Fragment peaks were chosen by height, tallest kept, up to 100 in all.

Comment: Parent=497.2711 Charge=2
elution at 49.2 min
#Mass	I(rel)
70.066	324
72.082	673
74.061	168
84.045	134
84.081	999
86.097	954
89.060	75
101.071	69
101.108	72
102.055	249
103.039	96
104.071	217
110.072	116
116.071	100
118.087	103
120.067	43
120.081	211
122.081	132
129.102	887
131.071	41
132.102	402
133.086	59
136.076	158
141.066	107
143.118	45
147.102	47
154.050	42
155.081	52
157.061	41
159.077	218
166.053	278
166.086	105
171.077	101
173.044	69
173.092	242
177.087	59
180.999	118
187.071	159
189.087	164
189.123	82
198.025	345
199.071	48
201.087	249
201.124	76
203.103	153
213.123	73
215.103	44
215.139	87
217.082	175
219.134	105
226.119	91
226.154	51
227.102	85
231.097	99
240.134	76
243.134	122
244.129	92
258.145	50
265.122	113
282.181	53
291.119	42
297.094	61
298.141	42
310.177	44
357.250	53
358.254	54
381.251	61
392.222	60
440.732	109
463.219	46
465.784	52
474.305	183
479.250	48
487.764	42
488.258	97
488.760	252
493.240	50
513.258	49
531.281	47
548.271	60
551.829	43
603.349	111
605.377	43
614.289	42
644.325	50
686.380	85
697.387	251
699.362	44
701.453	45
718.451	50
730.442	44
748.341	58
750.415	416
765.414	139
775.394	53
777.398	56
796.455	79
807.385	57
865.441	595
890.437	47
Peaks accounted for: y(1) (132.102), y(2) (219.134), y(4) (474.305), y(5) (603.349), y(6) (750.415), y(7) (865.441), b(2) (244.129), y(2)-H2O (201.124), b(2)-H2O (226.119), b(2)-NH3 (227.102), a(1) (101.108), precursor-NH3++ (488.760), Imm-V (72.082), Imm-E-H2O (84.045), Imm-K-NH3 (84.081), Imm-L/I (86.097), Imm-E (102.055), Imm-F (120.081)
Candidate: KDFEVRSL
Certainty: high, 99%
Calculated mass: 992.5291 Da; Bond coverage: 6 of 7; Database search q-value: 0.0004; Protein: Citron Rho-interacting kinase (CIT, O14578); Species: Homo sapiens; Neutral mass: 992.528 Da; Order not shown by the fragments: V5-R6

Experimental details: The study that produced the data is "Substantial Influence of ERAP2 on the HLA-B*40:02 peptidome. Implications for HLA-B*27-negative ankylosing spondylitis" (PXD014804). The sample analysed here came from Homo sapiens. The sample: strain: HMy2.C1R transfected with HLA-B*40:02; material: B lymphoblastoid cells; extract: HLA class I-bound peptides (W6/32 immunoaffinity, acid elution). Sample preparation did not include digestion with a protease. The peptide ions were fragmented by HCD; the mass spectrometer was Q Exactive.